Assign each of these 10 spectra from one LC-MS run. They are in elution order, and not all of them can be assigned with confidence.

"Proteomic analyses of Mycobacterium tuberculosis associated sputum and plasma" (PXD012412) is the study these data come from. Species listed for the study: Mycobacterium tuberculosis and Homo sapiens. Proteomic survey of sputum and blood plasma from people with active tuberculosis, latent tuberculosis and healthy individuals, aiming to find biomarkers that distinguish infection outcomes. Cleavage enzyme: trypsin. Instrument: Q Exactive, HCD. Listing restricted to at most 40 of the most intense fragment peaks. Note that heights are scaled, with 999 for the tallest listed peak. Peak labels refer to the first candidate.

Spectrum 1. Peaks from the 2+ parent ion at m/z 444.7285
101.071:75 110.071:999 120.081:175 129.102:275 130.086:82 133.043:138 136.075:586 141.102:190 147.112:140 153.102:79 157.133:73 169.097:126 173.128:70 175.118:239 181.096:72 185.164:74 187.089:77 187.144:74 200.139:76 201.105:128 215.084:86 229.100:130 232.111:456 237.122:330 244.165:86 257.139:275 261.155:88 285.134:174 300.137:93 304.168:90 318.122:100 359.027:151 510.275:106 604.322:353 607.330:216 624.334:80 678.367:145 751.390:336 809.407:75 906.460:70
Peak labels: 110.07 Imm-H, 120.08 Imm-F, 133.04 Imm-C(cam), 175.12 y1, 257.14 a2, 285.13 b2, 318.12 y2-NH3, 604.32 y5, 751.39 y6
Best candidate: HFGLVC(cam)R (prob. 0.90)
Theoretical neutral mass: 887.4436 Da; Mass error: -1.3 ppm; Specificity: one end was not made by the enzyme

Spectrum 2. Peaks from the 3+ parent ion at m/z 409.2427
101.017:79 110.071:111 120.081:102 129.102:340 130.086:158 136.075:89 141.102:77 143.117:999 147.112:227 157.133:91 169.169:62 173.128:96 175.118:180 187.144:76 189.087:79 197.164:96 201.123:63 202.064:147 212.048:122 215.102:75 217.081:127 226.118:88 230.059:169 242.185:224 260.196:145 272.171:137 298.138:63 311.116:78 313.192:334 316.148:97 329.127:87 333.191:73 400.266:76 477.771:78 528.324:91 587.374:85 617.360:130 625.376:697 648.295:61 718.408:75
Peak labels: 129.10 y1-H2O, 130.09 y1-NH3, 147.11 y1, 189.09 a2, 217.08 b2, 226.12 PGA internal, 313.19 y6++, 400.27 y3, 528.32 y5, 625.38 y6
Best candidate: TDAKAIPGARPK at M+1 (prob. 0.40); else LQRNLGPALSR at M+1 (prob. 0.20)

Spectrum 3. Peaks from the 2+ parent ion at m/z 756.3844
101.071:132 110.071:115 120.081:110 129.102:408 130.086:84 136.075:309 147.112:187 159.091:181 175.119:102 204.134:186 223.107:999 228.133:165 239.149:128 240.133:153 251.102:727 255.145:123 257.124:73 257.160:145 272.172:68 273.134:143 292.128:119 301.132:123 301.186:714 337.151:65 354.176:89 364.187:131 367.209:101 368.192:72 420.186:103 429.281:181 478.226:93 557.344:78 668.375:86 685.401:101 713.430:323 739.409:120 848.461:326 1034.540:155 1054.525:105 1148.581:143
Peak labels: 101.07 Imm-Q, 129.10 y1-H2O, 130.09 y1-NH3, 136.08 Imm-Y, 147.11 y1, 159.09 Imm-W, 204.13 y2, 223.11 a2, 228.13 LN internal, 251.10 b2, 257.12 QQ internal, 257.16 QK internal, 292.13 YQ internal, 301.19 y3, 364.19 b3, 420.19 YQQ internal, 429.28 y4, 478.23 b4, 557.34 y5, 668.38 y6-NH3, 685.40 y6, 848.46 y7, 1034.54 y8, 1148.58 y9
Best candidate: SYLNWYQQKPGK (prob. 0.99)
Theoretical neutral mass: 1510.7569 Da; Mass error: -1.7 ppm; Specificity: one end was not made by the enzyme

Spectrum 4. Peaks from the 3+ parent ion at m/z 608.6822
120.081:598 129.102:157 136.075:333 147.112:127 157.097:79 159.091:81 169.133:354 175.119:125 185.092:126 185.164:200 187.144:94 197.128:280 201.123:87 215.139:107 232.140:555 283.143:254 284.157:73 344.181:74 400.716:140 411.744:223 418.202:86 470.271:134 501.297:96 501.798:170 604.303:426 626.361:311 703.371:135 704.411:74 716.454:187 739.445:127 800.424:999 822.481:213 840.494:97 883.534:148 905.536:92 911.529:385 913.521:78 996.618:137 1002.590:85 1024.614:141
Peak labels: 120.08 b2-NH3++, 129.10 GV-CO internal, 157.10 GV internal, 169.13 PV-CO internal, 175.12 y1, 187.14 LT-CO internal, 197.13 PV internal, 215.14 LT internal, 232.14 y2, 400.72 y8++, 411.74 b8-H2O++, 418.20 y4, 470.27 b4, 604.30 y6, 626.36 b6, 703.37 y7, 739.45 b7, 800.42 y8, 822.48 b8-H2O, 840.49 b8, 883.53 a9, 911.53 b9, 996.62 a10, 1024.61 b10
Best candidate: VRVN(deam)GVLTALPVSVADGR (prob. 0.90)
Theoretical neutral mass: 1823.0265 Da; Mass error: -0.9 ppm

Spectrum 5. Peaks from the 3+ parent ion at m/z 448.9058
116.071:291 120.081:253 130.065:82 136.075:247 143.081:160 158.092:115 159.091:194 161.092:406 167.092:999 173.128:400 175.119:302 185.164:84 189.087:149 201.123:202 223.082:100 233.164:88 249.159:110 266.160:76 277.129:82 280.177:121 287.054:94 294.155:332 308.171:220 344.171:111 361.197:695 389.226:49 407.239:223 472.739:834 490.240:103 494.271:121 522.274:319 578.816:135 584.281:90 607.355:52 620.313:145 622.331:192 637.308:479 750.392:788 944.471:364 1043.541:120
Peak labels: 120.08 Imm-F, 158.09 y1-NH3, 159.09 Imm-W, 161.09 a2, 173.13 SI-CO internal, 175.12 y1, 189.09 b2, 201.12 SI internal, 266.16 VH(cam)-CO internal, 280.18 H(cam)L-CO internal, 294.16 VH(cam) internal, 308.17 H(cam)L internal, 344.17 y2-NH3, 361.20 y2, 407.24 IVH(cam) internal, 472.74 y6++, 490.24 y3, 494.27 SIVH(cam) internal, 522.27 y7++, 578.82 y8++, 584.28 H(cam)LFE internal, 622.33 y9++, 637.31 y4, 750.39 y5, 944.47 y6, 1043.54 y7
Best candidate: TSIVH(cam)LFEWR (prob. 0.90)
Theoretical neutral mass: 1343.6986 Da; Mass error: -2.3 ppm

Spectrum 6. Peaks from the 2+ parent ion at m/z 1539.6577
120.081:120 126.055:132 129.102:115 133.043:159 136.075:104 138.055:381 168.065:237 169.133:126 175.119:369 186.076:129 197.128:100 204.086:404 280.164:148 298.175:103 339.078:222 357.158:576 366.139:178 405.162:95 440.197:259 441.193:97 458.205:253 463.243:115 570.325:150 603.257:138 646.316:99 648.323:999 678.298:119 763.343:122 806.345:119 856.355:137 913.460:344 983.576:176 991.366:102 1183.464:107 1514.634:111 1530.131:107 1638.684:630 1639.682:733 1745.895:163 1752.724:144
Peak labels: 120.08 Imm-F, 133.04 a1, 136.08 Imm-Y, 169.13 PV-CO internal, 175.12 y1, 197.13 PV internal, 280.16 PVT-H2O internal, 298.18 PVT internal, 357.16 b3, 405.16 C(cam)LM internal, 440.20 b4-H2O, 458.21 b4, 463.24 y3, 603.26 b5-H2O, 646.32 PVTYGQ internal, 648.32 y5, 678.30 b6, 763.34 y6, 806.35 b7, 1183.46 y9, 1638.68 y13, 1639.68 y13 iso1, 1752.72 y14
Best candidate: C(cam)PVTYGQC(cam)LMLNPPNFC(cam)EMDGQC(cam)KR at M+3 (prob. 0.90)
Theoretical neutral mass: 3074.2999 Da

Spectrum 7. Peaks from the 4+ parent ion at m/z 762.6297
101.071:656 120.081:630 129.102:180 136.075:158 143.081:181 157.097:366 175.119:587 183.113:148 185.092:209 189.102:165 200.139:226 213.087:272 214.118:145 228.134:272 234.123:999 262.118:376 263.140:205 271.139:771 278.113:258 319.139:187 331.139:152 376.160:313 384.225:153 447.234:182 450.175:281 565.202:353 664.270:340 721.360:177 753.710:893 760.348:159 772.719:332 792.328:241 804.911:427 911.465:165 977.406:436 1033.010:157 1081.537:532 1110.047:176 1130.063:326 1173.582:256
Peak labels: 101.07 Imm-Q, 120.08 Imm-F, 129.10 GV-CO internal, 157.10 GV internal, 175.12 y1, 185.09 SP internal, 200.14 VQ-CO internal, 214.12 NV internal, 228.13 VQ internal, 234.12 a2, 262.12 b2, 319.14 b3, 376.16 b4, 384.23 GVQV internal, 721.36 y17+++, 753.71 y18+++, 804.91 y12++, 911.47 y14++, 1033.01 y16++, 1081.54 y17++, 1130.06 y18++, 1173.58 y8
Best candidate: (cam)-GFGGVQVSPPNENVAIHNPFRPWWER (prob. 0.40)

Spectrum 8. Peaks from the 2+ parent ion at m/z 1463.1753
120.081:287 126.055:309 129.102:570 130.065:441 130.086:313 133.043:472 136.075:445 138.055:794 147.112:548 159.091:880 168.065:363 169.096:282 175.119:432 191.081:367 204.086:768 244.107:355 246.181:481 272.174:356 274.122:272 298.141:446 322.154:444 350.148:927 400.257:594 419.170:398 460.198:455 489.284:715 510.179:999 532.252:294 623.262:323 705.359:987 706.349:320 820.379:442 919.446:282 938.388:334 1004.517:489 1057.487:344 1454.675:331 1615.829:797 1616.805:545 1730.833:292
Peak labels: 129.10 y1-H2O, 130.09 y1-NH3, 133.04 Imm-C(cam), 136.08 Imm-Y, 147.11 y1, 159.09 Imm-W, 244.11 GW internal, 246.18 y2, 274.12 C(cam)L internal, 322.15 a2, 350.15 b2, 460.20 WC(cam)L internal, 489.28 y4, 510.18 b3, 623.26 b4, 705.36 y6, 820.38 y7, 919.45 y8, 938.39 b6, 1615.83 y14, 1730.83 y15
Best candidate: YWC(cam)LWEGAQN(deam)GRC(cam)PLLVDSEGWVK at M+1 (prob. 0.90)
Theoretical neutral mass: 2923.3422 Da

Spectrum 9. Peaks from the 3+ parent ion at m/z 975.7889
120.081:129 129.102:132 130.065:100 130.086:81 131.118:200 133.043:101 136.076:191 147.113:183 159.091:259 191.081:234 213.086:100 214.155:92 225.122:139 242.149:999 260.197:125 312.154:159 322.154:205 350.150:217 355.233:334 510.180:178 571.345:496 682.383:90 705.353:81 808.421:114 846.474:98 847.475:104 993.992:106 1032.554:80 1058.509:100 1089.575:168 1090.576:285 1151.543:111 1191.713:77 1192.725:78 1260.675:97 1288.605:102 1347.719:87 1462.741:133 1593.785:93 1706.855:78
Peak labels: 129.10 y1-H2O, 130.09 y1-NH3, 133.04 Imm-C(cam), 136.08 Imm-Y, 147.11 y1, 159.09 Imm-W, 322.15 a2, 350.15 b2, 510.18 b3, 705.35 y6, 808.42 y14++, 993.99 y18++, 1032.55 y9, 1058.51 y19++, 1151.54 y20++
Best candidate: YWC(cam)LWEGAQN(deam)GRC(cam)PLLVDSEGWVK at M+1 (prob. 0.85)
Theoretical neutral mass: 2923.3422 Da

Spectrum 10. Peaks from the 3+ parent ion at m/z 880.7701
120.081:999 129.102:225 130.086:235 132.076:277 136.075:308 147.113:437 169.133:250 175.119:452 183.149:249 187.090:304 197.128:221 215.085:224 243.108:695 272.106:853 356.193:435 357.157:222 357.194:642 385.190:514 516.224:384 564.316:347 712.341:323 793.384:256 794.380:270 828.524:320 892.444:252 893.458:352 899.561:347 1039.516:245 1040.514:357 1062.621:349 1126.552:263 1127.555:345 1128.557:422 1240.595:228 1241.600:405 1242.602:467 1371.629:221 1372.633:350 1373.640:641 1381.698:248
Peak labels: 120.08 Imm-F, 129.10 y1-H2O, 130.09 y1-NH3, 136.08 Imm-Y, 147.11 y1, 243.11 b2, 356.19 b3, 357.16 C(cam)PV internal, 516.22 b4, 712.34 b6, 828.52 y7, 899.56 y8, 1062.62 y9, 1241.60 b11-H2O, 1242.60 b11-H2O iso1, 1381.70 y12
Best candidate: NQLC(cam)PVIEASFN(deam)GM(ox)YADLLQLVK (prob. 0.85)
Theoretical neutral mass: 2639.2975 Da; Mass error: -3.4 ppm